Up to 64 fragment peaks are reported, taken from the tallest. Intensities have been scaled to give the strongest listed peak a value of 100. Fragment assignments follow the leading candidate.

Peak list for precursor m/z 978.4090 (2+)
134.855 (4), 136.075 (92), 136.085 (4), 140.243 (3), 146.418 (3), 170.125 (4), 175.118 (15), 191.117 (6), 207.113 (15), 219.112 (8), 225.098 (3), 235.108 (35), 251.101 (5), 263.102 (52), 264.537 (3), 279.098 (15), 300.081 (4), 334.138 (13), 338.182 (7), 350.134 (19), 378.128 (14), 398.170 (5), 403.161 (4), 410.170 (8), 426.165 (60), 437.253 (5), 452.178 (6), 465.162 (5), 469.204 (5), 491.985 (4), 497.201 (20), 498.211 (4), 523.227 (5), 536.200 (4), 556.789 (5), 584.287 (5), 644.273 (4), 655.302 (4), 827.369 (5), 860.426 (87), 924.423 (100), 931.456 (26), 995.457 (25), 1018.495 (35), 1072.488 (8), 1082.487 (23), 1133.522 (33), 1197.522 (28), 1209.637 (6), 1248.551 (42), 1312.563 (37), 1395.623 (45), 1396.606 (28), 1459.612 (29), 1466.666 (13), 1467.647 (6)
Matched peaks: 136.075 [imm. Y], 175.118 [y1], 191.117 [internal-AF-CO], 219.112 [internal-AF], 235.108 [a2], 251.101 [internal-DY-CO], 263.102 [b2], 279.098 [internal-DY], 334.138 [internal-AFD], 338.182 [y2], 350.134 [internal-DYA], 378.128 [internal-FDD], 398.170 [a3], 410.170 [internal-M[+15.9949]VY], 426.165 [b3], 437.253 [y3], 465.162 [internal-FDDS], 469.204 [a4], 497.201 [b4], 584.287 [y4], 644.273 [b5], 827.369 [y6], 860.426 [y7-CH4SO], 924.423 [y7], 931.456 [y8-CH4SO], 995.457 [y8], 1018.495 [y9-CH4SO], 1082.487 [y9], 1133.522 [y10-CH4SO], 1197.522 [y10], 1248.551 [y11-CH4SO], 1395.623 [y12-CH4SO], 1459.612 [y12]
Likeliest peptide: FDYAFDDSAPNEM[+15.9949]VYR
Confidence: high, 99%
Mods: oxidation on M13; Chemical formula: C87H118N20O30S; Theoretical neutral mass: 1954.8043 Da; Error: -0.5 ppm; Intensity explained: 83%; Bonds covered: 13 of 15; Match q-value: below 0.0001; From protein: Kinesin-like protein KIF2A (Kif2a, P28740); Observed mass: 1954.803 Da

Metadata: The origin of the sample is Mus musculus. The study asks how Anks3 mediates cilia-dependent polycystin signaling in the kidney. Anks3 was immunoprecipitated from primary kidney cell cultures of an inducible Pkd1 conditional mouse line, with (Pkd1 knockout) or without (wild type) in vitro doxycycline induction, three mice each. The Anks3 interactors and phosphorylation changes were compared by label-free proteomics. Sample conditions: strain: Pkd1 flox/flox; Pax8rtTA; TetOCre; material: primary kidney cell culture; extract: anti-Anks3 immunoprecipitate, 75 kDa gel band. Peptides were produced with trypsin as the protease. The spectra were recorded on Q Exactive Plus.